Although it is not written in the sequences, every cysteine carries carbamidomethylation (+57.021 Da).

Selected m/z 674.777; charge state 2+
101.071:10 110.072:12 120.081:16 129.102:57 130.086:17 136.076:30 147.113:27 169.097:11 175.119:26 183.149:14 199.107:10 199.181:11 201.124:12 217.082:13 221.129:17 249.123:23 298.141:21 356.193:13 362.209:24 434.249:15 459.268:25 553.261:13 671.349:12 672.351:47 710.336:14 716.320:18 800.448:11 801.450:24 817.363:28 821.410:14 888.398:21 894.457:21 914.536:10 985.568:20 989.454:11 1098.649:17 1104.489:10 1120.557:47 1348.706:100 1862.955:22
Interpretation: N(deam)EDTATYFCAR
Certainty: 98%
Modified residues: deamidation on N1 | Calculated mass: 1347.5401 Da | Intensity explained: 21% | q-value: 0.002 | Order taken from the database: N1-E2, F8-A10
Ions assigned:
136.076  Imm-Y
817.363  y6
175.119  y1
888.398  y7
716.320  y5
120.081  Imm-F
217.082  a2
553.261  y4
989.454  y8
1104.489  y9

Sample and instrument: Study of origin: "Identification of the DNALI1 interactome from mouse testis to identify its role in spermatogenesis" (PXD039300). The sample originates from Mus musculus. The proteins had been digested by trypsin. Charge deconvolution was applied to those fragments whose charge was readable.